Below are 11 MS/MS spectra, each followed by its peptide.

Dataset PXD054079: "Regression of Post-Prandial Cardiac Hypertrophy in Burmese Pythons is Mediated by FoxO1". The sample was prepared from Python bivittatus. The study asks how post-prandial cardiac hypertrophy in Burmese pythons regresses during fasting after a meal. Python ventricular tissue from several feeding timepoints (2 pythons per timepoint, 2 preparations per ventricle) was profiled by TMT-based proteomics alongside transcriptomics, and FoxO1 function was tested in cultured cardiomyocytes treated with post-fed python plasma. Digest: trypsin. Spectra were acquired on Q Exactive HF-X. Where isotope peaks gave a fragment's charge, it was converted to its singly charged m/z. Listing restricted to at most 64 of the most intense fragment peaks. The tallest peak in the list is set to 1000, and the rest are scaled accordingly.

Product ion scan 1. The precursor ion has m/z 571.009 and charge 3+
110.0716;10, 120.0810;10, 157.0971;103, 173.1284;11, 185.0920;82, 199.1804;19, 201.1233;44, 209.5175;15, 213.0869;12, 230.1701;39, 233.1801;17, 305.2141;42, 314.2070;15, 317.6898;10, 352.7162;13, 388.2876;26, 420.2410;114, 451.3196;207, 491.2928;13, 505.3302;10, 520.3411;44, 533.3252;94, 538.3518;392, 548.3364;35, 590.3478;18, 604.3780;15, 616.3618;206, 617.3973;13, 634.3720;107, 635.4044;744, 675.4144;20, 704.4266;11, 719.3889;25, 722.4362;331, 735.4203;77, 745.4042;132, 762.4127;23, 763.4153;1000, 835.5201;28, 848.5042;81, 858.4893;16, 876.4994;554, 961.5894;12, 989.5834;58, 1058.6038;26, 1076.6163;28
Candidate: [+304.2071]-DLTELISPSK[+304.2071], secure
Calculated monoisotopic mass: 1710.0060 Da
From protein: 3-hydroxyisobutyryl-CoA hydrolase (HIBCH, A0A9F2N7M6)
Explained peaks: y1 at 451.3196, y2 at 538.3518, y3 at 635.4044, y4 at 722.4362, y5 at 835.5201, b1 at 420.2410, b2 at 533.3252, b3 at 634.3720, b4 at 763.4153, b5 at 876.4994, b6 at 989.5834, b7 at 1076.6163, y2-H2O at 520.3411, y3-H2O at 617.3973, y4-H2O at 704.4266, y4-H2O^2+ at 352.7162, b3-H2O at 616.3618, b4-H2O at 745.4042, b5-H2O at 858.4893, b7-H2O at 1058.6038, a2 at 505.3302, a4 at 735.4203, a5 at 848.5042, a6 at 961.5894, internal-SP-CO at 157.0971, internal-IS-CO at 173.1284, internal-SP at 185.0920, internal-IS at 201.1233, internal-LIS at 314.2070, cleaved tag at 305.2141

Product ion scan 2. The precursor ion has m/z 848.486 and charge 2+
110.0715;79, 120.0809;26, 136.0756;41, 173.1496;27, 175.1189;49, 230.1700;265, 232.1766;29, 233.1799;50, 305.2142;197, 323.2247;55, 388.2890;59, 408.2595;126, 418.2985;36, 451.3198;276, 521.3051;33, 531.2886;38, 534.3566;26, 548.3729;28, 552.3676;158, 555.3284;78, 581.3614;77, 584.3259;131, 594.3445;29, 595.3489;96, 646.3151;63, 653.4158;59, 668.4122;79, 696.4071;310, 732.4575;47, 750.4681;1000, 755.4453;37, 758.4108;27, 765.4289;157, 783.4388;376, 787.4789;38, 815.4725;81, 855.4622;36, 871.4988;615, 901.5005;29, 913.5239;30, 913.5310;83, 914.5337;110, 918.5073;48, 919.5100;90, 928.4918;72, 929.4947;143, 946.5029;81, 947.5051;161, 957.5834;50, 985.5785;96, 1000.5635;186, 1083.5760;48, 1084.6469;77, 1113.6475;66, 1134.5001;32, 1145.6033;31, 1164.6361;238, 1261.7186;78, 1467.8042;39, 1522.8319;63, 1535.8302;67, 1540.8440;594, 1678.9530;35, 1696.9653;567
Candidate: [+304.2071]-MFLSYPTTK[+304.2071], secure
Calculated monoisotopic mass: 1694.9563 Da
From protein: Hemoglobin subunit alpha-A-like (LOC103065867, A0A9F2MWP2)
Explained peaks: y1 at 451.3198, y2 at 552.3676, y3 at 653.4158, y4 at 750.4681, y5 at 913.5310, y6 at 1000.5635, y7 at 1113.6475, b3 at 696.4071, b4 at 783.4388, b5 at 946.5029, y2-H2O at 534.3566, y4-H2O at 732.4575, b4-H2O at 765.4289, b5-H2O at 928.4918, a1 at 408.2595, a2 at 555.3284, a3 at 668.4122, a4 at 755.4453, a5 at 918.5073, immonium F at 120.0809, immonium Y at 136.0756, cleaved tag at 305.2142

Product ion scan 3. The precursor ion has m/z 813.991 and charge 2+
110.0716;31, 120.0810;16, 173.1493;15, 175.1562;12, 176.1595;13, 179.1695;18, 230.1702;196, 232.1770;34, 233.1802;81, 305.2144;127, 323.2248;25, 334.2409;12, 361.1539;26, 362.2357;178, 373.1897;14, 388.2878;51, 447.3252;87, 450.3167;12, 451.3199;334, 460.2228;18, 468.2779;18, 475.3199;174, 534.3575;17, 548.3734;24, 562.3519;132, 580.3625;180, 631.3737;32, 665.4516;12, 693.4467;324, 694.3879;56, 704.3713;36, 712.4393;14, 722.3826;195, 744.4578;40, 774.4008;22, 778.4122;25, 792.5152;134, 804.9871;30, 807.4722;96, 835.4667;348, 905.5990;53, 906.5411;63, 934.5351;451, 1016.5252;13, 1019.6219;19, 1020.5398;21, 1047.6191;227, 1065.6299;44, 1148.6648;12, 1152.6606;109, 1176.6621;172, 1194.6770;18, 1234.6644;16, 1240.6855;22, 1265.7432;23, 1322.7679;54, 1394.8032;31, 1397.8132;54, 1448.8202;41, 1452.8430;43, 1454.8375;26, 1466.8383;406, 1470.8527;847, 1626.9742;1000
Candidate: [+304.2071]-GISC[+57.0215]LVLEK[+304.2071], secure
Calculated monoisotopic mass: 1625.9672 Da
From protein: Isobutyryl-CoA dehydrogenase, mitochondrial (ACAD8, A0A9F2NC77)
Explained peaks: y1 at 451.3199, y2 at 580.3625, y3 at 693.4467, y4 at 792.5152, y5 at 905.5990, y6 at 1065.6299, y7 at 1152.6606, y8 at 1265.7432, b1 at 362.2357, b2 at 475.3199, b3 at 562.3519, b4 at 722.3826, b5 at 835.4667, b6 at 934.5351, b7 at 1047.6191, b8 at 1176.6621, b4-H2O at 704.3713, a1 at 334.2409, a2 at 447.3252, a3 at 534.3575, a4 at 694.3879, a5 at 807.4722, a6 at 906.5411, a7 at 1019.6219, a8 at 1148.6648, p-H2O^2+ at 804.9871, p at 1626.9742, internal-ISC[+57.0215] at 361.1539, internal-C[+57.0215]LV at 373.1897, internal-SC[+57.0215]LV at 460.2228, cleaved tag at 305.2144

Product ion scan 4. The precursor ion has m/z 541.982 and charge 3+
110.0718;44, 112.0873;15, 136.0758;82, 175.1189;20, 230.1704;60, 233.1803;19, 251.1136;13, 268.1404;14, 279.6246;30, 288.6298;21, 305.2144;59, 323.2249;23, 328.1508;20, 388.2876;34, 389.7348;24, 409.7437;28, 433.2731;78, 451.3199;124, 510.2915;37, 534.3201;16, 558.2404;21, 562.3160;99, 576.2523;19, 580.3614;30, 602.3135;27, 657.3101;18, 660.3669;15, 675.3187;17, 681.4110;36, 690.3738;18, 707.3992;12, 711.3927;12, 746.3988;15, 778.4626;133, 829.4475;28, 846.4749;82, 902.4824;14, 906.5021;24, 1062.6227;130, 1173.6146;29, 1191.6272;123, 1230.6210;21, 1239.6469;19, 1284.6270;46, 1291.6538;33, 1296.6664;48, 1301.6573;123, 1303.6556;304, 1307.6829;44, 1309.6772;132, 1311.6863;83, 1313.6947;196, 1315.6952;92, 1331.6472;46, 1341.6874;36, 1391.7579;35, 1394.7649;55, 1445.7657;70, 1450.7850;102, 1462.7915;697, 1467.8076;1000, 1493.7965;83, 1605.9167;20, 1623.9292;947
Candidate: [+304.2071]-QEQRPTEK[+304.2071], probable
Calculated monoisotopic mass: 1622.9237 Da
From protein: non-specific serine/threonine protein kinase (TNIK, A0A9F5J380)
Explained peaks: y1 at 451.3199, y2 at 580.3614, y3 at 681.4110, y4 at 778.4626, y4^2+ at 389.7348, y6 at 1062.6227, b1 at 433.2731, b2 at 562.3160, b3 at 690.3738, b4 at 846.4749, b7 at 1173.6146, b4-NH3 at 829.4475, a2 at 534.3201, p at 1623.9292, immonium R-NH3 at 112.0873, cleaved tag at 305.2144

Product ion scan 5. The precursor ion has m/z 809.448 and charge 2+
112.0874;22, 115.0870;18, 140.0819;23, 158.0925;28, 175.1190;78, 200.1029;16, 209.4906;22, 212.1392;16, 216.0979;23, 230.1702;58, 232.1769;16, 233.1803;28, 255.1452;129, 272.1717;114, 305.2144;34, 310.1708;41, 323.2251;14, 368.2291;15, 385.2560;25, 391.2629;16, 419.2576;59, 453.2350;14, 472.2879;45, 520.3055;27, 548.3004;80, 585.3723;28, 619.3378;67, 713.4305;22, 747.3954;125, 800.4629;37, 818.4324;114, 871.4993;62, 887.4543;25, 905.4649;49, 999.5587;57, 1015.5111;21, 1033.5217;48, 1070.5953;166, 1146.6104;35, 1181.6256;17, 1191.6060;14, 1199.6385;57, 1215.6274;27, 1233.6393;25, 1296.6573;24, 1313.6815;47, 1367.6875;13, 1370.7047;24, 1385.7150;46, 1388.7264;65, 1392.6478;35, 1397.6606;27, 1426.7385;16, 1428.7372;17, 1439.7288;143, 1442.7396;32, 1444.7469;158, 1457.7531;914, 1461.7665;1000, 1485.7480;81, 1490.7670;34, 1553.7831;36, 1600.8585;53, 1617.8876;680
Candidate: [+304.2071]-NEAQASQISLPR, secure
Calculated monoisotopic mass: 1616.8807 Da
From protein: COMM domain-containing protein 9 (COMMD9, A0A9F2R3E7)
Explained peaks: y1 at 175.1190, y2 at 272.1717, y3 at 385.2560, y4 at 472.2879, y5 at 585.3723, y6 at 713.4305, y7 at 800.4629, y8 at 871.4993, y9 at 999.5587, y10 at 1070.5953, y11 at 1199.6385, b1 at 419.2576, b2 at 548.3004, b3 at 619.3378, b4 at 747.3954, b5 at 818.4324, b6 at 905.4649, b7 at 1033.5217, b8 at 1146.6104, b9 at 1233.6393, y1-NH3 at 158.0925, y2-NH3 at 255.1452, y3-NH3 at 368.2291, y11-H2O at 1181.6256, b6-H2O at 887.4543, b7-H2O at 1015.5111, b9-H2O at 1215.6274, b11-NH3 at 1426.7385, a1 at 391.2629, a2 at 520.3055, p at 1617.8876, immonium R-NH3 at 112.0874, cleaved tag at 305.2144

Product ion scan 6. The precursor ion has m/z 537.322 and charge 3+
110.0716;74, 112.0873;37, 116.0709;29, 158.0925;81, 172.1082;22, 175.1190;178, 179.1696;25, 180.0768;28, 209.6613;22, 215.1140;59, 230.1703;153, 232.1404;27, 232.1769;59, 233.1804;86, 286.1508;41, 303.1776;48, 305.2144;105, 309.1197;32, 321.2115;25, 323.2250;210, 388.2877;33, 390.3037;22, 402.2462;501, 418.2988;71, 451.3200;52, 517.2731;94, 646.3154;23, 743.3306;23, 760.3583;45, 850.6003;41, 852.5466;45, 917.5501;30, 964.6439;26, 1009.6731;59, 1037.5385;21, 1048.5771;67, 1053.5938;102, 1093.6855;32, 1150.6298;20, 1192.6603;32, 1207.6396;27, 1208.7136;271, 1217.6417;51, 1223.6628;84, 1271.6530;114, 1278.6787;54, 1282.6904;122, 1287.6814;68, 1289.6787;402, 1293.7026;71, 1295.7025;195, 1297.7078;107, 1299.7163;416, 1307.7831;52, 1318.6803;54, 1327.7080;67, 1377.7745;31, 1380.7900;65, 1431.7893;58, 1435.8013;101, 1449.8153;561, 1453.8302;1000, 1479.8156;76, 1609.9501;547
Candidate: [+304.2071]-LK[+304.2071]NEDVAGR, secure
Calculated monoisotopic mass: 1608.9444 Da
From protein: Ectonucleoside triphosphate diphosphohydrolase 1 (ENTPD1, A0A9F2KUS5)
Explained peaks: y1 at 175.1190, y2 at 232.1404, y3 at 303.1776, y4 at 402.2462, y5 at 517.2731, y6 at 646.3154, y7 at 760.3583, y8 at 1192.6603, b1 at 418.2988, b2 at 850.6003, b3 at 964.6439, b4 at 1093.6855, b5 at 1208.7136, b6 at 1307.7831, y1-NH3 at 158.0925, y2-NH3 at 215.1140, y3-NH3 at 286.1508, y7-NH3 at 743.3306, a1 at 390.3037, p at 1609.9501, immonium R-NH3 at 112.0873, cleaved tag at 305.2144

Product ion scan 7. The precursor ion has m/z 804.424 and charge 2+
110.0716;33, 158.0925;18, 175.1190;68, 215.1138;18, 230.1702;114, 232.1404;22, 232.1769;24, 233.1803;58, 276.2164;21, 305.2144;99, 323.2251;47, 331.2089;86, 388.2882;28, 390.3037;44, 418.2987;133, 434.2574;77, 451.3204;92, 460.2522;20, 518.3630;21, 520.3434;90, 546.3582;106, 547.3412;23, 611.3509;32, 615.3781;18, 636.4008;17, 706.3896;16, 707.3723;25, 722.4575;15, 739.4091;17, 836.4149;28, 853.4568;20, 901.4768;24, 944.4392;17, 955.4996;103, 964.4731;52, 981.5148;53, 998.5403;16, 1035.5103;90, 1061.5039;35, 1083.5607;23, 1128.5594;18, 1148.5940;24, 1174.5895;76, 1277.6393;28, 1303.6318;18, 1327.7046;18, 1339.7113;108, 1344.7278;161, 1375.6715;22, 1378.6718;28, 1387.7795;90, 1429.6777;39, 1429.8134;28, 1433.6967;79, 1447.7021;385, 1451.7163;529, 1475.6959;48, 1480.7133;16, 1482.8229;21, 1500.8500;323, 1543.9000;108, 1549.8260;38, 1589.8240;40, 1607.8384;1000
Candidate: [+304.2071]-ELC[+57.0215]EQAIEVGR, probable
Calculated monoisotopic mass: 1606.8309 Da
From protein: Stress-induced-phosphoprotein 1 (STIP1, A0A9F2R3D1)
Explained peaks: y1 at 175.1190, y2 at 232.1404, y3 at 331.2089, y4 at 460.2522, y8 at 901.4768, y9 at 1061.5039, y10 at 1174.5895, b1 at 434.2574, b2 at 547.3412, b3 at 707.3723, b4 at 836.4149, b5 at 964.4731, b6 at 1035.5103, b7 at 1148.5940, b8 at 1277.6393, y1-NH3 at 158.0925, y2-NH3 at 215.1138, p at 1607.8384, cleaved tag at 305.2144

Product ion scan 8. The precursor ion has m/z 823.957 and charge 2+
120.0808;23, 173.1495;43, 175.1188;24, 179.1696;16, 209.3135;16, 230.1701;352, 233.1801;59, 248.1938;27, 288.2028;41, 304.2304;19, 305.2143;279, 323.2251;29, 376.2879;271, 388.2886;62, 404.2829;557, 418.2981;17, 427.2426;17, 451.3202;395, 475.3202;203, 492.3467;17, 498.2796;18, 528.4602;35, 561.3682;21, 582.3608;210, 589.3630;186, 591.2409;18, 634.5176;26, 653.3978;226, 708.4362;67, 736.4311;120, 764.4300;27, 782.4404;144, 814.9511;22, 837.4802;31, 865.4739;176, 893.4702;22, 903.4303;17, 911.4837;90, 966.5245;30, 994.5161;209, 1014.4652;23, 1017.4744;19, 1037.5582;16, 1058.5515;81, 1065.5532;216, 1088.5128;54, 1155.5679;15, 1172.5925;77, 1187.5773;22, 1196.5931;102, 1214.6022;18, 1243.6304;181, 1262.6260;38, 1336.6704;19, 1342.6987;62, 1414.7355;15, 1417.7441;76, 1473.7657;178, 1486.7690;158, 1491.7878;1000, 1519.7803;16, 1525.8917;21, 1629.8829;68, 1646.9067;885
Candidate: [+304.2071]-VANFEEAMK[+304.2071], secure
Calculated monoisotopic mass: 1645.8995 Da
From protein: Collagen alpha-3(VI) chain isoform X1 (COL6A3, A0A9F5IM57)
Explained peaks: y1 at 451.3202, y2 at 582.3608, y3 at 653.3978, y4 at 782.4404, y5 at 911.4837, y6 at 1058.5515, y7 at 1172.5925, y8 at 1243.6304, b1 at 404.2829, b2 at 475.3202, b3 at 589.3630, b4 at 736.4311, b5 at 865.4739, b6 at 994.5161, b7 at 1065.5532, b8 at 1196.5931, y4-H2O at 764.4300, y5-H2O at 893.4702, y7-NH3 at 1155.5679, a1 at 376.2879, a3 at 561.3682, a4 at 708.4362, a5 at 837.4802, a6 at 966.5245, a7 at 1037.5582, p-H2O^2+ at 814.9511, p at 1646.9067, immonium F at 120.0808, cleaved tag at 305.2143

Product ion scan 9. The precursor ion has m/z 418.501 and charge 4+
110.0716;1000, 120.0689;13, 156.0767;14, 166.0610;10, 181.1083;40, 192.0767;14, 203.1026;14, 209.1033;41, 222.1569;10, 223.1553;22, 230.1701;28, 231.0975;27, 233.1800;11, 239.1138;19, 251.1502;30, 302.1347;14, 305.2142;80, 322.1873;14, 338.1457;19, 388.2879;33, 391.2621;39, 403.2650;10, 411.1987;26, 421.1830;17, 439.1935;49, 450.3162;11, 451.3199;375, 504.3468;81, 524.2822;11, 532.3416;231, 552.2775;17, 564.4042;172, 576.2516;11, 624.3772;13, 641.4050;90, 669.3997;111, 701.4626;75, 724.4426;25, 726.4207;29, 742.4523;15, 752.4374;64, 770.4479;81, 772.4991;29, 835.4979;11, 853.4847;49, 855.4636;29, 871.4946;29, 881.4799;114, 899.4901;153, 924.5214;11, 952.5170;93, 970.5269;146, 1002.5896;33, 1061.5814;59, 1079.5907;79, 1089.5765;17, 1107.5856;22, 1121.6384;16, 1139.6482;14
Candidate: [+304.2071]-NLHTEAHLK[+304.2071], secure
Calculated monoisotopic mass: 1669.9761 Da
From protein: Titin (TTN, A0A9F5I8Y1)
Explained peaks: y1 at 451.3199, y2 at 564.4042, y3 at 701.4626, y4 at 772.4991, y6 at 1002.5896, y7 at 1139.6482, b2 at 532.3416, b3 at 669.3997, b4 at 770.4479, b5 at 899.4901, b6 at 970.5269, b7 at 1107.5856, y7-H2O at 1121.6384, b4-H2O at 752.4374, b5-H2O at 881.4799, b6-H2O at 952.5170, b7-H2O at 1089.5765, a1 at 391.2621, a2 at 504.3468, a3 at 641.4050, a4 at 742.4523, a5 at 871.4946, a7 at 1079.5907, internal-AH-CO at 181.1083, internal-TE-CO at 203.1026, internal-AH at 209.1033, internal-LH-CO at 223.1553, internal-TE at 231.0975, internal-HT at 239.1138, internal-LH at 251.1502, internal-TEA at 302.1347, internal-AHL at 322.1873, internal-EAH at 338.1457, internal-HTEA at 439.1935, immonium H at 110.0716, cleaved tag at 305.2142

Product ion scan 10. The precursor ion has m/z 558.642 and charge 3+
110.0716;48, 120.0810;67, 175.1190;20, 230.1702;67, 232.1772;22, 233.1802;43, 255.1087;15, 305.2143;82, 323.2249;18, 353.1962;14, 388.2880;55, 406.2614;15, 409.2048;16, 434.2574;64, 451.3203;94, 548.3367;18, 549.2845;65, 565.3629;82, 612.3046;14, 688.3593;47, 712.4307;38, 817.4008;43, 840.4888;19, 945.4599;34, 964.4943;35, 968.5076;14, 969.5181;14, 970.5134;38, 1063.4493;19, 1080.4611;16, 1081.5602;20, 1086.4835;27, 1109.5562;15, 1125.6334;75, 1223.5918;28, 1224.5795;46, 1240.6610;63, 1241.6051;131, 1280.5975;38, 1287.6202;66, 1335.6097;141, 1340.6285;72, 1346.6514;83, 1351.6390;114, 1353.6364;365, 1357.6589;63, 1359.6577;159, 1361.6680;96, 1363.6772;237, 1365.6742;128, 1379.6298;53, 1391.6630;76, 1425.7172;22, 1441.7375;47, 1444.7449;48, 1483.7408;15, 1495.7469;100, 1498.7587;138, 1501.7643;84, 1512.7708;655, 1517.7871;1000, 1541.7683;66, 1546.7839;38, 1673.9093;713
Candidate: [+304.2071]-EDREQFNK[+304.2071], probable
Calculated monoisotopic mass: 1672.9030 Da
From protein: Ubiquitin-conjugating enzyme E2 G2 (UBE2G2, A0A9F2R8I3)
Explained peaks: y1 at 451.3203, y2 at 565.3629, y3 at 712.4307, y4 at 840.4888, y6 at 1125.6334, y7 at 1240.6610, b1 at 434.2574, b2 at 549.2845, b3^2+ at 353.1962, b6 at 1109.5562, b7 at 1223.5918, b7^2+ at 612.3046, y2-NH3 at 548.3367, b3-NH3 at 688.3593, b4-NH3 at 817.4008, b4-NH3^2+ at 409.2048, b5-NH3 at 945.4599, a1 at 406.2614, a6 at 1081.5602, p at 1673.9093, immonium F at 120.0810, cleaved tag at 305.2143

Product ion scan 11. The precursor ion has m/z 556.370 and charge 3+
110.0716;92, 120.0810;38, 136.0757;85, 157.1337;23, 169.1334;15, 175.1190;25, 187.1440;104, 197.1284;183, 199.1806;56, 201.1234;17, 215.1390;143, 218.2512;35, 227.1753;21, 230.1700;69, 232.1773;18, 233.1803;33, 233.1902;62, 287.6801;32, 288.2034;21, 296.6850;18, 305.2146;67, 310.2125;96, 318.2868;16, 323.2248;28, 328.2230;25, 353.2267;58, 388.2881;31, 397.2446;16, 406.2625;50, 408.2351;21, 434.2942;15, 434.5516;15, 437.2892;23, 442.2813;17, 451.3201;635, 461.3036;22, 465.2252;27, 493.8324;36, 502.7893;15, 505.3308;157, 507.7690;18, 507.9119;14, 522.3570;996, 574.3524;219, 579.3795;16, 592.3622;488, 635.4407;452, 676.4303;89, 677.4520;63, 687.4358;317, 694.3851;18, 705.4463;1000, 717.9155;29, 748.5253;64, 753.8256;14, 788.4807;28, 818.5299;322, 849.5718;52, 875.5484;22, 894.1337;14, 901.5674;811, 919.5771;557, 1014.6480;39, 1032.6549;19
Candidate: [+304.2071]-TVSLITLLAK[+304.2071], secure
Calculated monoisotopic mass: 1666.0890 Da
From protein: Endoplasmic reticulum transmembrane protein (LOC103060438, A0A9F5MQR7)
Explained peaks: y1 at 451.3201, y2 at 522.3570, y3 at 635.4407, y4 at 748.5253, y5 at 849.5718, b1 at 406.2625, b2 at 505.3308, b3 at 592.3622, b4 at 705.4463, b5 at 818.5299, b6 at 919.5771, b7 at 1032.6549, y1-NH3 at 434.2942, b3-H2O at 574.3524, b4-H2O at 687.4358, b6-H2O at 901.5674, b7-H2O at 1014.6480, a4 at 677.4520, internal-IT-CO at 187.1440, internal-IT-H2O at 197.1284, internal-LI-CO at 199.1806, internal-SL at 201.1234, internal-IT at 215.1390, internal-LI at 227.1753, internal-LIT-H2O at 310.2125, internal-LIT at 328.2230, cleaved tag at 305.2146